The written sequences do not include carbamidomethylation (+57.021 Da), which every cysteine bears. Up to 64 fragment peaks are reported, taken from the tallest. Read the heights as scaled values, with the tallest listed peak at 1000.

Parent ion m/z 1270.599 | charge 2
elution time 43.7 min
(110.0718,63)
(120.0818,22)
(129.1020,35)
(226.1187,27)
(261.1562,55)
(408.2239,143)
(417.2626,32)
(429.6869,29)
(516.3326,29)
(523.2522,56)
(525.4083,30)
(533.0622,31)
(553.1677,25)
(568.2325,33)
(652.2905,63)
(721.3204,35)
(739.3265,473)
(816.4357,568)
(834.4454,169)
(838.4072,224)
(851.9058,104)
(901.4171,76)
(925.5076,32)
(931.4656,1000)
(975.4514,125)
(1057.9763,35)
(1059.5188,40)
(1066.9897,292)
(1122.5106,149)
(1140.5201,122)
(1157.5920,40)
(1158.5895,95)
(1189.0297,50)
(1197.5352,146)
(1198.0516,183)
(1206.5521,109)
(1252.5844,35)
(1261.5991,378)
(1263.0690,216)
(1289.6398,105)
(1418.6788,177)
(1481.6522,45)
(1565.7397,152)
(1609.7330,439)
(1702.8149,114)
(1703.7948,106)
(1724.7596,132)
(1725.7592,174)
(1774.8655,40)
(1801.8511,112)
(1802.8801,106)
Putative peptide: RIFVGQDN(+0.98)GAVMEFHVSEDFNK
Confidence in the match: 99%
Alternative assignments: none found
Modified residues: deamidation on N8
Chemical formula: C112H166N30O36S
Calculated mass: 2539.1802 Da
Intensity explained: 82%
Species: Homo sapiens
Stretches of unproven order: R1-F3, G5-D7, G9-A10
Identified fragments: imm(H) at 110.0718, imm(F) at 120.0818, y1-H2O at 129.1020, y2 at 261.1562, y3 at 408.2239, b3 at 417.2626, b4 at 516.3326, y4 at 523.2522, y5 at 652.2905, y6-H2O at 721.3204, y6 at 739.3265, b7 at 816.4357, y7 at 838.4072, b15^2 at 851.9058, b8 at 931.4656, y8 at 975.4514, b19-H2O^2 at 1057.9763, b10 at 1059.5188, b19^2 at 1066.9897, y9 at 1122.5106, b20^2 at 1140.5201, b11 at 1158.5895, b21-NH3^2 at 1189.0297, b21^2 at 1197.5352, precursor-H2O^2 at 1261.5991, b12 at 1289.6398, b13 at 1418.6788, y12 at 1481.6522, b14 at 1565.7397, y14 at 1609.7330, b15 at 1702.8149, y15 at 1724.7596, y15 iso1 at 1725.7592, b16 at 1801.8511

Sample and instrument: The sample was prepared from Homo sapiens. The peptides come from proteins digested with trypsin. How were the ions fragmented? By HCD.